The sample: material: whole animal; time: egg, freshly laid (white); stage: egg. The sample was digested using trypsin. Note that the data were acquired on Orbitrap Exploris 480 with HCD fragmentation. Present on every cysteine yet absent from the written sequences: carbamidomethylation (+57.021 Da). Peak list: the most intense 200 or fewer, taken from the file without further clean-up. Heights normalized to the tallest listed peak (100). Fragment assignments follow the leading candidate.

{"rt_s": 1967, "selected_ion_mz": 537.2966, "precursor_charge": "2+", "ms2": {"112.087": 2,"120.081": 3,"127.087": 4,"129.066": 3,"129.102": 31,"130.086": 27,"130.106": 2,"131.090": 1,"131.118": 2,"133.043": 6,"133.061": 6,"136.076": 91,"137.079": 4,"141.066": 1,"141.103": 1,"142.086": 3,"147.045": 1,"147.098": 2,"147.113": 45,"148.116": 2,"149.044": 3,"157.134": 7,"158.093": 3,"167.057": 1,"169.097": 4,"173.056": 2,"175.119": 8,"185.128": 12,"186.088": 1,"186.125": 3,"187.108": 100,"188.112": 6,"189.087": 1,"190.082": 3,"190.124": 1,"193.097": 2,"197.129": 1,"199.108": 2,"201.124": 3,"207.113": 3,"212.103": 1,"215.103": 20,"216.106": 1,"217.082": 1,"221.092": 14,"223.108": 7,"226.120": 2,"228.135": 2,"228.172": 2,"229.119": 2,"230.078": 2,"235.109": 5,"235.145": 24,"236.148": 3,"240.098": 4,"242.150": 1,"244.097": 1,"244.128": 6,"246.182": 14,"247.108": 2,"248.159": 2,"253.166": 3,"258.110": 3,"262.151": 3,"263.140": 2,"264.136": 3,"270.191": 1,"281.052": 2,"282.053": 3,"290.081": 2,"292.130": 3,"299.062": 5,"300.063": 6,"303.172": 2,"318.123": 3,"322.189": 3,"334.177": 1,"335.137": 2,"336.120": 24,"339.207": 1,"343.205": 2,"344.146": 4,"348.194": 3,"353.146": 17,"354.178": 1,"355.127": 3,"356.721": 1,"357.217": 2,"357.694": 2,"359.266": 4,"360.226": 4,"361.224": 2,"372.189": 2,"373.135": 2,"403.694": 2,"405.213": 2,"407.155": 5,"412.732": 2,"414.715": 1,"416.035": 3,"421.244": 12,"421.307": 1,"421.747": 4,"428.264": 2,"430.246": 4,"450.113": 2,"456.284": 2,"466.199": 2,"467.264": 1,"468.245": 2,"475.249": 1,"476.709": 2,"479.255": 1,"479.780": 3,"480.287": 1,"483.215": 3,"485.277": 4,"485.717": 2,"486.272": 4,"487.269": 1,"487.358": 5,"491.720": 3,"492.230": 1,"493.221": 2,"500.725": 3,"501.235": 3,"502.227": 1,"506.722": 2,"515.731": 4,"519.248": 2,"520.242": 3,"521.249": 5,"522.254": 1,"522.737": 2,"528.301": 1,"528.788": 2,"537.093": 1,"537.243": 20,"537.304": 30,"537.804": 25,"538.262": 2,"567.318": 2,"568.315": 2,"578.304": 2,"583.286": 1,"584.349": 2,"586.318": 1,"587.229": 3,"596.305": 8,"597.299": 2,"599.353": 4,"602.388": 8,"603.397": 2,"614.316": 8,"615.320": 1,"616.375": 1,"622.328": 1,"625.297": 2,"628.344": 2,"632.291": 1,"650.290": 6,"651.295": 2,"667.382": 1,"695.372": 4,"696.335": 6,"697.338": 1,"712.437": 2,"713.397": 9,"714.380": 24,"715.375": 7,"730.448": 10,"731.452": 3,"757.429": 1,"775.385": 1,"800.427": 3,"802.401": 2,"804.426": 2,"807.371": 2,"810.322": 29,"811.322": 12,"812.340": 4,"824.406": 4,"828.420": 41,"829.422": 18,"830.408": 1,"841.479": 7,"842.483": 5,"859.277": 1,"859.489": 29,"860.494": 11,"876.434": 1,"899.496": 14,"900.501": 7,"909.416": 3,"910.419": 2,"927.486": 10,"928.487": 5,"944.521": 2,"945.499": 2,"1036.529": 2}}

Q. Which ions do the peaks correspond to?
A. 129.102 y1-H2O, 130.086 y1-NH3, 130.106 y1-H2O 13C, 131.090 y1-NH3 13C, 147.113 y1, 148.116 y1 13C, 187.108 a2, 188.112 a2 13C, 215.103 b2, 216.106 b2 13C, 228.172 y2-H2O, 246.182 y2, 344.146 b3, 355.127 internal EQD-H2O, 356.721 y6-H2O++, 357.217 y6-NH3++, 359.266 y3, 372.189 internal QDK, 373.135 internal EQD, 421.244 y7-H2O++, 421.747 y7-H2O++ 13C, 430.246 y7++, 456.284 internal DKIV, 479.780 y8++, 487.358 y4, 528.788 precursor-NH3++, 587.229 b5, 602.388 y5, 603.397 y5 13C, 712.437 y6-H2O, 730.448 y6, 731.452 y6 13C, 841.479 y7-H2O, 842.483 y7-H2O 13C, 859.489 y7, 860.494 y7 13C, 927.486 b8, 928.487 b8 13C

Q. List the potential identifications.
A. DVEQDKIVK, secure, 99%

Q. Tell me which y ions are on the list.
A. y1, y2, y3, y4, y5, y6, y7 and y8.

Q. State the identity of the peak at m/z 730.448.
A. At m/z 730.448: y6, corresponding to the last 6 residues (QDKIVK), charge 1+.

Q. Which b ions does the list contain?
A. b2, b3, b5 and b8.

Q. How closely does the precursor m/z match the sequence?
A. Calculated m/z 537.2955 implies an error of +2.1 ppm.